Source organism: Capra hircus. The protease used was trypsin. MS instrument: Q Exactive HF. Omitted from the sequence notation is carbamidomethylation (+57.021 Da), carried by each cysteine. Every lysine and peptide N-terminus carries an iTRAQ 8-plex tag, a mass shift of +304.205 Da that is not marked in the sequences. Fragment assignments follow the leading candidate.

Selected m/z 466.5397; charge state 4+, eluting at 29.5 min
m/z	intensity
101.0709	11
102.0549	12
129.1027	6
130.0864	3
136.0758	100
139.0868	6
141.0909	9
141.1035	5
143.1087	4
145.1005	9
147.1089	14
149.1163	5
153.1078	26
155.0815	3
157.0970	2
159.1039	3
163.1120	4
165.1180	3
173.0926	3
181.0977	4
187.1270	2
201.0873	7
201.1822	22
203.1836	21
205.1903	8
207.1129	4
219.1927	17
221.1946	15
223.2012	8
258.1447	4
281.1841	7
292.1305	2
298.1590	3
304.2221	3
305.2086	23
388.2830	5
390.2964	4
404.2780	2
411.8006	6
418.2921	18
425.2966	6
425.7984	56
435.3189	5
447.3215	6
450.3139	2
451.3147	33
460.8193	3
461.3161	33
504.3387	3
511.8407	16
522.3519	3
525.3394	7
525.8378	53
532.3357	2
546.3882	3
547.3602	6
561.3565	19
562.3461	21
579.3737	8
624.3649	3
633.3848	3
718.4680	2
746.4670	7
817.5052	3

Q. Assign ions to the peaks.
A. {"imm. Q": 101.0709, "imm. E": 102.0549, "imm. Y": 136.0758, "internal AE-CO": 173.0926, "internal AE": 201.0873, "cleaved tag": 305.2086, "a1": 390.2964, "b1": 418.2921, "b2++": 425.7984, "y1": 451.3147, "b3++": 461.3161, "internal KA": 504.3387, "b4++": 525.8378, "b5++": 561.3565, "y2-NH3": 562.3461, "y2": 579.3737, "internal KAE": 633.3848}

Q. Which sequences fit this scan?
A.
1. LKAEAYQK | secure